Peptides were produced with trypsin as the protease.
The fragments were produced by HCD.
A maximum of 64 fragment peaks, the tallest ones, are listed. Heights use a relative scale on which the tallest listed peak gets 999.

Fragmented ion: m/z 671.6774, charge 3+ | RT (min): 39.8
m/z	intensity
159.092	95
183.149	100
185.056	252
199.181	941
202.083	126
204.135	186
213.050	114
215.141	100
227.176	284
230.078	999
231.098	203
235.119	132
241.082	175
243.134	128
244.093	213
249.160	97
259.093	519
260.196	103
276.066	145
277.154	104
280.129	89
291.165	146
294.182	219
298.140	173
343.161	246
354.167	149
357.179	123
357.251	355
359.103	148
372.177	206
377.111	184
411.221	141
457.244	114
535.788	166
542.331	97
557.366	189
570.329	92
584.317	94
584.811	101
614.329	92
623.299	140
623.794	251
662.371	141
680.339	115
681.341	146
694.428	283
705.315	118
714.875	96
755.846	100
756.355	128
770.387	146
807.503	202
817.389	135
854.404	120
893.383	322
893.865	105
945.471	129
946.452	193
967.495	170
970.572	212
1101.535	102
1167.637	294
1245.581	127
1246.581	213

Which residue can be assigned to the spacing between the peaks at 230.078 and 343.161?
Gap of 113.083 observed, consistent with residue mass 113.084 for leucine or isoleucine (L/I).

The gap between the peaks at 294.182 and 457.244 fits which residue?
The residue mass of tyrosine (Y) is 163.063, which matches the gap of 163.062.

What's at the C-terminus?
K = lysine.

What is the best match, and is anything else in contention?
DNLIENFPHSYIIYFK, probability 99%

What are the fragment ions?
a2 202.083
b2-NH3 213.050
b2 230.078
y2-NH3 277.154
y2 294.182
b3 343.161
internal IEN 357.179
y3 457.244
y8++ 535.788
y4 570.329
y9++ 584.317
y11++ 714.875
b13-NH3++ 770.387
y9 1167.637

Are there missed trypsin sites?
Missed cleavages: none.